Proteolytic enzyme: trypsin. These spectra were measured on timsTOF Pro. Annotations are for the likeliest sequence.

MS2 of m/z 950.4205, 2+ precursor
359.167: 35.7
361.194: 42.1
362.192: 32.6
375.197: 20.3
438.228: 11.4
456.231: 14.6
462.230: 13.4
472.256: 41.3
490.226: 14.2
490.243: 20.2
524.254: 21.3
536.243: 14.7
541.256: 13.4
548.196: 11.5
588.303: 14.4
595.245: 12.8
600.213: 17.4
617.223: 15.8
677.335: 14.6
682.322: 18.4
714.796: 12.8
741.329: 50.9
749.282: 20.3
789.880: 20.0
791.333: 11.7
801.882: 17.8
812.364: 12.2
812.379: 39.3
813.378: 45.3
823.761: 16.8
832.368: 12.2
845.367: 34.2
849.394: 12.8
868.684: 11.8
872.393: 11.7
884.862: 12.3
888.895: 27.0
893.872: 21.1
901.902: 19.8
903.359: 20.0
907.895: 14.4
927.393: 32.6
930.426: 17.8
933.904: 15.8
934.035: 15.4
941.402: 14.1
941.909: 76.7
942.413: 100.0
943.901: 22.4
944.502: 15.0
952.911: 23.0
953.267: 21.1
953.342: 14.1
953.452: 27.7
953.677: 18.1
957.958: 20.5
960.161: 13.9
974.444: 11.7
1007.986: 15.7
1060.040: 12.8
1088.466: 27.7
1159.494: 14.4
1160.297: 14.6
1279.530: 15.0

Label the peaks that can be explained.
361.194: y2 +WR
490.243: y3 +E
741.329: y5 +HN
812.379: y6 +A
927.393: y7 +D
714.796: y11^2
901.902: y14^2 +NFI
359.167: b3 +PNF
472.256: b4 +I
1088.466: b9
1159.494: b10 +A
682.322: b6-H2O
1279.530: b11-NH3
941.402: p-H2O^2
941.909: p-NH3^2
375.197: internal NFI
942.413: p-NH3^2 13C

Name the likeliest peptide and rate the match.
{"PNFINNC[Carbamidomethyl]LDAHNEWR": "99%"}